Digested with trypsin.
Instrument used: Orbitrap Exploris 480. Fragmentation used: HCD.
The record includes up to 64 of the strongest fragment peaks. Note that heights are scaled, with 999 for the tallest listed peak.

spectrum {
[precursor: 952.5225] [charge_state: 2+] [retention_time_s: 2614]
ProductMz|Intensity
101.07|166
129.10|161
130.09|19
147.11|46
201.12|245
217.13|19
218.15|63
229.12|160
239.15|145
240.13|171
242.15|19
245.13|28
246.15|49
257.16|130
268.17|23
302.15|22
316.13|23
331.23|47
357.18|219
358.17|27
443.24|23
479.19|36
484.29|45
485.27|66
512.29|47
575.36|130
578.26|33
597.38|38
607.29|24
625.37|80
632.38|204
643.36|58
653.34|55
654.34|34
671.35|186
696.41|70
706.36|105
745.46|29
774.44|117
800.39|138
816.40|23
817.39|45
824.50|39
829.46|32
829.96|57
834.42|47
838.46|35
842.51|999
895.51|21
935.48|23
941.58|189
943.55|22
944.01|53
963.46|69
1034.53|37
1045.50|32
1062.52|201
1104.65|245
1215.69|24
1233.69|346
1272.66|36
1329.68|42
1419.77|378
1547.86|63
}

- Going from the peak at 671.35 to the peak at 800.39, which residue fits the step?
  Peak-to-peak difference 129.04; matches glutamate (E), residue mass 129.04.

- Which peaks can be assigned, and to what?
  y1 = 147.11, y2 = 218.15, y3 = 331.23, y5 = 575.36, y6 = 632.38, y7 = 745.46, y8 = 842.51, y9 = 941.58, y10 = 1104.65, y11 = 1233.69, y12 = 1419.77, y13 = 1547.86, y13 2+ = 774.44, y14 2+ = 838.46, b2 = 229.12, b3 = 357.18, b4 = 485.27, b5 = 671.35, b6 = 800.39, b7 = 963.46, b8 = 1062.52, b10 = 1272.66, b11 = 1329.68, y1-H2O = 129.10, y1-NH3 = 130.09, y11-H2O = 1215.69, y14-H2O 2+ = 829.46, y14-NH3 2+ = 829.96, b5-H2O = 653.34, b8-NH3 = 1045.50, a2 = 201.12, a5 = 643.36, a8 = 1034.53, parent-NH3 2+ = 944.01, internal PF-CO = 217.13, internal IQ = 242.15, internal PF = 245.13, internal QK = 257.16, internal PLG = 268.17, internal GPF = 302.15, internal WE = 316.13, internal QKW = 443.24, internal WEY = 479.19, internal PLGPF = 512.29, internal WEYV = 578.26, internal KWEY = 607.29, internal PLGPFL = 625.37, Imm-Q = 101.07

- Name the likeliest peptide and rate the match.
  DIQKWEYVPLGPFLAK (prob. 99%)

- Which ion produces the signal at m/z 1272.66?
  Assignment for m/z 1272.66: b10, i.e. the first 10 residues (DIQKWEYVPL), charge 1+.

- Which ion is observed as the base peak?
  It is y8 at m/z 842.51: the last 8 residues (PLGPFLAK), charge 1+.

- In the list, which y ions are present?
  y1, y2, y3, y5, y6, y7, y8, y9, y10, y11, y12, y13 and y14.